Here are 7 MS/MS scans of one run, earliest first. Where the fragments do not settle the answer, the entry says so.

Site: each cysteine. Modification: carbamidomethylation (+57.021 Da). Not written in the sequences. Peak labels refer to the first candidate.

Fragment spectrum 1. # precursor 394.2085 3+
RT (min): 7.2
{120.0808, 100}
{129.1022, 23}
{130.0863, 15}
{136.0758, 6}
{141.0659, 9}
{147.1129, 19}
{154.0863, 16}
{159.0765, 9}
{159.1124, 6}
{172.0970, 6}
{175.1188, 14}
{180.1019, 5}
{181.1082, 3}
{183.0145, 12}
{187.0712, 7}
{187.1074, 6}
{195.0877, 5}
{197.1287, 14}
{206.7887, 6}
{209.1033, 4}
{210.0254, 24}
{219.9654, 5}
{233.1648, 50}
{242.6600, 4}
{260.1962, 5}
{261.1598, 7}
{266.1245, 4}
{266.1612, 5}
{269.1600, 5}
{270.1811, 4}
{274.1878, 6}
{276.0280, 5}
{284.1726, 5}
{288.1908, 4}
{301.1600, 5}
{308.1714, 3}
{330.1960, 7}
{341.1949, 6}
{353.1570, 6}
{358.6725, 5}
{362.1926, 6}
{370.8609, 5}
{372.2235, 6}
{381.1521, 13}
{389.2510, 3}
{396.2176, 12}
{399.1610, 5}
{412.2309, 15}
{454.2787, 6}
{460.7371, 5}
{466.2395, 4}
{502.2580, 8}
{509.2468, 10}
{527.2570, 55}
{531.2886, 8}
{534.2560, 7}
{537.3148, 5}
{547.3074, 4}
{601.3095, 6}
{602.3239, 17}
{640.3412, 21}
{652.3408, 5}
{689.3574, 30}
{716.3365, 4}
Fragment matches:
* 120.0808 = Imm-F
* 129.1022 = y1-H2O+
* 130.0863 = y1-NH3+
* 147.1129 = y1+
* 260.1962 = y2+
* 412.2309 = y7++
* 460.7371 = y8-H2O++
* 601.3095 = b5+
* 716.3365 = b6+
Top hit: LQDMLDGFIK isolated at M+1
How sure: weak, 40%
Alternative assignments: none close
Neutral mass: 1179.604 Da (M+1 peak)

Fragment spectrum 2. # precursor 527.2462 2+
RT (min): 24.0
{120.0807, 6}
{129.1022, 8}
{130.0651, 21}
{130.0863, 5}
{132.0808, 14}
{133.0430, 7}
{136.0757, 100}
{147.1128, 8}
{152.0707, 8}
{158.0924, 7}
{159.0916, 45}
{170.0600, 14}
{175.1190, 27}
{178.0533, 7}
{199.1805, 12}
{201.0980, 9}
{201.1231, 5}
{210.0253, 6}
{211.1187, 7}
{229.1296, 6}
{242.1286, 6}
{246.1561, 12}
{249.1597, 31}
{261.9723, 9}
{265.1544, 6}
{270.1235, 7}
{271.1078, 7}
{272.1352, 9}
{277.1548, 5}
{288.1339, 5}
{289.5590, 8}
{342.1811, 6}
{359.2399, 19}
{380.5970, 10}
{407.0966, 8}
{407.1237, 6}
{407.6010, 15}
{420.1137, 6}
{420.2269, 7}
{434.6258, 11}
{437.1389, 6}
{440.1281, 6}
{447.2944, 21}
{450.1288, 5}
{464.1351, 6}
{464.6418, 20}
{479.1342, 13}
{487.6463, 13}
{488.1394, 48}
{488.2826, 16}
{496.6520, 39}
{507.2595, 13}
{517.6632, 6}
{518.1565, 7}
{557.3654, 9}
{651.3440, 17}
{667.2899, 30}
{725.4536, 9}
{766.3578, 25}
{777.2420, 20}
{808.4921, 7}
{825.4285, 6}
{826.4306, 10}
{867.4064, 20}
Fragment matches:
* 129.1022 = y1-H2O+
* 130.0863 = y1-NH3+
* 133.0430 = Imm-C(cam)
* 147.1128 = y1+
* 159.0916 = Imm-W
* 270.1235 = b2-H2O+
* 288.1339 = b2+
* 420.2269 = y3+
* 507.2595 = y4+
* 667.2899 = y5+
* 766.3578 = y6+
* 867.4064 = y7+
Top hit: WTVCSCLK
How sure: very strong, 99%
Alternative assignments: none close
Modified residues: only the fixed ones | Protein match: NACHT, LRR and PYD domains-containing protein 13 (NLRP13, Q86W25) | Neutral mass: 1052.478 Da | Order not shown by the fragments: C6-L7

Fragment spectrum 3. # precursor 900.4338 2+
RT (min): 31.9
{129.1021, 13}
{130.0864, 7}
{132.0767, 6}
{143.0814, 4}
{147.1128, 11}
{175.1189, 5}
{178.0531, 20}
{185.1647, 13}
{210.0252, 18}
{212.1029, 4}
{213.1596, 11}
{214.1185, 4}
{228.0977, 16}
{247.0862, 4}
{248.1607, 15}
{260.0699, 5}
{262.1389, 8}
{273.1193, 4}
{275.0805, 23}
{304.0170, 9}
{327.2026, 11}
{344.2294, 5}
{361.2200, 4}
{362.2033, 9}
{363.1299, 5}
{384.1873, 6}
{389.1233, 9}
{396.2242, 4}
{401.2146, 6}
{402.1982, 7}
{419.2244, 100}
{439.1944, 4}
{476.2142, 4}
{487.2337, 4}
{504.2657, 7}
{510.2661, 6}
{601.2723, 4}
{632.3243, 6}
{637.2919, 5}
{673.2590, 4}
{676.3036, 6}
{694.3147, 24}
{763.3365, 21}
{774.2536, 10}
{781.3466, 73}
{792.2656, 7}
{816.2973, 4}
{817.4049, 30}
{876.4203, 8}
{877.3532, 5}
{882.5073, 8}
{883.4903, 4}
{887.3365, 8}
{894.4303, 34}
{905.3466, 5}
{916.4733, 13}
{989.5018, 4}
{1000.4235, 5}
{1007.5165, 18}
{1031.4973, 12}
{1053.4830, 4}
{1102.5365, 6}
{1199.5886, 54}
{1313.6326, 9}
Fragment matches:
* 129.1021 = y1-H2O+
* 130.0864 = y1-NH3+
* 147.1128 = y1+
* 185.1647 = a2+
* 213.1596 = b2+
* 262.1389 = y2+
* 327.2026 = b3+
* 389.1233 = int. NCN
* 487.2337 = b4+
* 504.2657 = y4+
* 601.2723 = b5+
* 632.3243 = y5+
* 817.4049 = y7+
* 916.4733 = y8+
* 1031.4973 = y9+
* 1102.5365 = y10+
* 1199.5886 = y11+
* 1313.6326 = y12+
Top hit: LVNCNPADVGQQLEDK
How sure: very strong, 99%
Alternative assignments: none close
Modified residues: only the fixed ones | Protein match: Inactive protein-arginine deiminase type-6 (PADI6, Q6TGC4) | Neutral mass: 1798.853 Da | Order not shown by the fragments: L1-V2, G10-Q11, L13-E14

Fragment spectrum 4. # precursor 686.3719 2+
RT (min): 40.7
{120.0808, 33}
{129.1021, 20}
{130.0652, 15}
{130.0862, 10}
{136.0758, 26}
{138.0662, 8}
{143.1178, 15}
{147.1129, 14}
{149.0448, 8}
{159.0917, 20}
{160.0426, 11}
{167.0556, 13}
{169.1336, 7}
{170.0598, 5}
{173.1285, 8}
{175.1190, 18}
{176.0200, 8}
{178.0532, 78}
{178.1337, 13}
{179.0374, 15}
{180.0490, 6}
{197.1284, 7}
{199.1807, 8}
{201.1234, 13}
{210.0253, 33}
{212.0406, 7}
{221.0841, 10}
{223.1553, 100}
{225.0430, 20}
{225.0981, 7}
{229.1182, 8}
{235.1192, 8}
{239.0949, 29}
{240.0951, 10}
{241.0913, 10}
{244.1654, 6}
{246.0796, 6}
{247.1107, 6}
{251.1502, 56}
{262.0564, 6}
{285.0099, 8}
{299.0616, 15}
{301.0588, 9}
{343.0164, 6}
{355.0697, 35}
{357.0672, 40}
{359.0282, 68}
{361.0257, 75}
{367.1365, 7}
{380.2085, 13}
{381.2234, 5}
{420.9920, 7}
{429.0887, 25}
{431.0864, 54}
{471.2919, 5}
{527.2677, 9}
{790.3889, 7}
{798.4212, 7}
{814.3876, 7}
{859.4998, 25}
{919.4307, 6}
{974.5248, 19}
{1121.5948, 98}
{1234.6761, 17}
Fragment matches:
* 120.0808 = Imm-F
* 175.1190 = y1+
* 223.1553 = a2+
* 251.1502 = b2+
* 380.2085 = b3-H2O+
* 471.2919 = y4-NH3+
* 859.4998 = y8+
* 974.5248 = y9+
* 1121.5948 = y10+
* 1234.6761 = y11+
Top hit: HIFDGNSLLLSR
How sure: strong, 90%
Alternative assignments: none close
Modified residues: none | Protein match: Piwi-like protein 3 (PIWIL3, Q7Z3Z3) | Neutral mass: 1370.729 Da | Order not shown by the fragments: G5-S11

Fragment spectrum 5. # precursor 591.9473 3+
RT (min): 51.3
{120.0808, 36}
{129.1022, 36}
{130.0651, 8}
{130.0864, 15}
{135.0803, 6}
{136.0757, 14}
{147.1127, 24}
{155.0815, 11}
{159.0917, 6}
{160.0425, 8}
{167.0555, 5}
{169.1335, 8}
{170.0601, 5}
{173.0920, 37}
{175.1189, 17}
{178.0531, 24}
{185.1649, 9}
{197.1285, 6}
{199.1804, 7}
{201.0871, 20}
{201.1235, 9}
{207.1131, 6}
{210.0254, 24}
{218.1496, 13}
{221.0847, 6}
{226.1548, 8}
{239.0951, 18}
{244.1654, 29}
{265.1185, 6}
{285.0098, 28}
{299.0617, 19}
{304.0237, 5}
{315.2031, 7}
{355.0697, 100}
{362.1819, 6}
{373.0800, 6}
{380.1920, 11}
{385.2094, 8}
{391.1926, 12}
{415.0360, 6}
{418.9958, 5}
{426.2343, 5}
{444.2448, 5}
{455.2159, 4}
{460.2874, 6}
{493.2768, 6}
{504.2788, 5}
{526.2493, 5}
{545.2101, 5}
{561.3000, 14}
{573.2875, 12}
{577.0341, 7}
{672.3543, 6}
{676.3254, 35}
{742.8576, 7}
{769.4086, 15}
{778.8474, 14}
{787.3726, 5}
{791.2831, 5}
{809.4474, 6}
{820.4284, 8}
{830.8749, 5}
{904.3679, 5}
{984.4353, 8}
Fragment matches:
* 120.0808 = Imm-F
* 129.1022 = y1-H2O+
* 130.0864 = y1-NH3+
* 136.0757 = Imm-Y
* 147.1127 = y1+
* 173.0920 = a2+
* 201.0871 = b2+
* 226.1548 = y2-H2O+
* 244.1654 = y2+
* 315.2031 = y3+
* 385.2094 = y7++
* 426.2343 = y4-H2O+
* 444.2448 = y4+
* 455.2159 = int. PVEE
* 526.2493 = int. PVEEA
* 573.2875 = y5+
* 672.3543 = y6+
* 769.4086 = y7+
* 787.3726 = y13++
* 791.2831 = b6+
* 904.3679 = b7+
Top hit: AEEYEFLTPVEEAPK + a sodium ion in place of a proton (+21.982 Da) (site open)
How sure: strong, 90%
Alternative assignments: none close
Protein match: Rho GDP-dissociation inhibitor 1 (ARHGDIA, P52565) | Neutral mass: 1772.820 Da

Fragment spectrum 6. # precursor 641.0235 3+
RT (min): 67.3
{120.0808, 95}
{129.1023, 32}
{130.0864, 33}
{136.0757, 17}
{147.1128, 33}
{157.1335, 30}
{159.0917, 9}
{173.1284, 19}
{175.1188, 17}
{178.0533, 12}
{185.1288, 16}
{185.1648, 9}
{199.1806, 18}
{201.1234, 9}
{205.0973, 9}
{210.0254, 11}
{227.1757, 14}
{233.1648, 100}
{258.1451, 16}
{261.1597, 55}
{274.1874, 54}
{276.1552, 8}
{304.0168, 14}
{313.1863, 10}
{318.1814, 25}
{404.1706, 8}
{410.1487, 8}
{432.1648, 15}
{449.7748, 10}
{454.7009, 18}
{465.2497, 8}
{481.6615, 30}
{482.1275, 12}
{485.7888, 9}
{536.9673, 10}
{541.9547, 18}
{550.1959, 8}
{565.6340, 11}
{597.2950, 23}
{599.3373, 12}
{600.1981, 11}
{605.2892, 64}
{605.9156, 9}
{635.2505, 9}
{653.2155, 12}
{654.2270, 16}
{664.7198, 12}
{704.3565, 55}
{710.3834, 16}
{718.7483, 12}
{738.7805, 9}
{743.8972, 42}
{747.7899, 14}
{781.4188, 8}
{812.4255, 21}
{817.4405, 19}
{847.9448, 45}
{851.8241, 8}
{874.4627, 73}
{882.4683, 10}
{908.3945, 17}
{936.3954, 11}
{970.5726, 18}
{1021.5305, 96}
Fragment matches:
* 120.0808 = Imm-F
* 175.1188 = y1+
* 199.1806 = a2+
* 227.1757 = b2+
* 541.9547 = y15+++
* 565.6340 = y16+++
* 597.2950 = y5+
* 710.3834 = y6+
* 743.8972 = y14++
* 781.4188 = y7+
* 812.4255 = y15++
* 847.9448 = y16++
* 882.4683 = y8+
Top hit: ILAHGELVLATAISSFTR with a sodium ion in place of a proton (+21.982 Da); the site is not settled
How sure: weak, 40%
Alternative assignments: none close
Neutral mass: 1920.049 Da

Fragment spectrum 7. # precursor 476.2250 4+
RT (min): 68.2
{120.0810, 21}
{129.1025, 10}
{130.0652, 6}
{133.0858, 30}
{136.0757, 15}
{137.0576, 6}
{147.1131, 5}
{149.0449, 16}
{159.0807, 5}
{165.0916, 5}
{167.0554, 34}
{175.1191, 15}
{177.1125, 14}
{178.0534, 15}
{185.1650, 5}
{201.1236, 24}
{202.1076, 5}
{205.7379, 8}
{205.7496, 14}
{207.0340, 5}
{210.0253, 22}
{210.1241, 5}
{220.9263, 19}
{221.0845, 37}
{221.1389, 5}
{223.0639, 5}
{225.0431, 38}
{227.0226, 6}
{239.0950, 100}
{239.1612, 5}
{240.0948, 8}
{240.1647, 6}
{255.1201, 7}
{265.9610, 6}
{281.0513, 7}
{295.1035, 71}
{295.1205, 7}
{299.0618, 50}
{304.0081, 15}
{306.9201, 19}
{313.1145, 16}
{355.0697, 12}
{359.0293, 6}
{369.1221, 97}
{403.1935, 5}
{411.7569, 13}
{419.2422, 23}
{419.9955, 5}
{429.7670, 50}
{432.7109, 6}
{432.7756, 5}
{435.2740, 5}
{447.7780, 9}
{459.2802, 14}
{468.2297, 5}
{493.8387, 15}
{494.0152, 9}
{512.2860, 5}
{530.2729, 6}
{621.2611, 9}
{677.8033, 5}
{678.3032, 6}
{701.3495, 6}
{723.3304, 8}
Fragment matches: none
Top hit: unknown
Neutral mass: 1900.871 Da

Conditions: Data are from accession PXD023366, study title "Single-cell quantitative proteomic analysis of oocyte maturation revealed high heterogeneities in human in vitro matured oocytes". The sample material stems from Homo sapiens. Sample conditions: material: oocyte (single cell); time: metaphase II; treatment: in vitro maturation. Digestion of the proteins employed trypsin. Fragment spectra were generated by HCD and measured on Q Exactive HF.